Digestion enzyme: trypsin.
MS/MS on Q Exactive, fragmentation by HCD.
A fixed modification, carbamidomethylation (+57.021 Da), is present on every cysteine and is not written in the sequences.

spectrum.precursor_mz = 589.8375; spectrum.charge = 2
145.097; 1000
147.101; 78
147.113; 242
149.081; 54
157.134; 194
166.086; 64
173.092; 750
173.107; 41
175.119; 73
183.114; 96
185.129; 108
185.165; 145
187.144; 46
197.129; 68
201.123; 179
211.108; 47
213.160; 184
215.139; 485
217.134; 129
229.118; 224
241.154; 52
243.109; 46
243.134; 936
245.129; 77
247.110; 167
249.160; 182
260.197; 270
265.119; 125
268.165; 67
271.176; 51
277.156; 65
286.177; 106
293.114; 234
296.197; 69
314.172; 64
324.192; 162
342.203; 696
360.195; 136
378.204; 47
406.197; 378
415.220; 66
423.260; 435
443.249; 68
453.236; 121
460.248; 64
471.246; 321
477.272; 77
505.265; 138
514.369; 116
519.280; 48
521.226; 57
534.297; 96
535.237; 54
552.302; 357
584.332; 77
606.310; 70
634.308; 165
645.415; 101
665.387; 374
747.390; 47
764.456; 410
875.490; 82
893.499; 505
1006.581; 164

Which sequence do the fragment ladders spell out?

In neutral form, the 2+ precursor at m/z 589.8375 has a mass of 1177.660 Da.

The y series is read from the C-terminus and starts from water plus a proton (19.018):
y1 147.113: +128.095 = K
y2 260.197: +113.084 = L/I
y3 423.260: +163.063 = Y
y4 552.302: +129.042 = E
y5 665.387: +113.085 = L/I
y6 764.456: +99.069 = V
y7 893.499: +129.043 = E
y8 1006.581: +113.082 = L/I
Final y -> MH+: 172.09 = a mass that would fit A + T

From a start of one proton (1.007), the b ions read from the N-terminal end:
b2 173.092: +172.085 = a mass that would fit A + T
b3 286.177: +113.085 = L/I
b4 415.220: +129.043 = E

Reading, N- to C-terminus: [gap 172.085]LEVLEYLK (unresolved stretches are given as masses). L stands for leucine or isoleucine, which have the same mass.

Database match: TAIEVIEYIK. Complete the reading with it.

172.085 = TA (calculated 172.085)
Its calculated mass is 1177.659 Da, and the precursor gives 1177.660.

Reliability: 99%
Ions assigned: 145.097 = a2, 243.134 = internal-IE, 173.092 = b2, 342.203 = internal-IEV, 893.499 = y7, 215.139 = internal-IE-CO, 423.260 = y3, 764.456 = y6, 406.197 = internal-IEY, 665.387 = y5, 552.302 = y4, 471.246 = internal-EVIE, 260.197 = y2, 147.113 = y1, 293.114 = internal-EY, 229.118 = internal-EV, 157.134 = internal-AI-CO, 213.160 = internal-VI, 249.160 = internal-YI-CO, 201.123 = internal-EV-CO, 1006.581 = y8, 324.192 = y5-H2O²⁺, 185.165 = internal-VI-CO, 505.265 = internal-VIEY, 265.119 = internal-EY-CO, 185.129 = internal-AI, 286.177 = b3, 534.297 = y4-H2O, 875.490 = y7-H2O, 268.165 = b3-H2O, 415.220 = b4, 277.156 = internal-YI, 314.172 = internal-AIE, 519.280 = internal-IEYI, 211.108 = internal-EV-H2O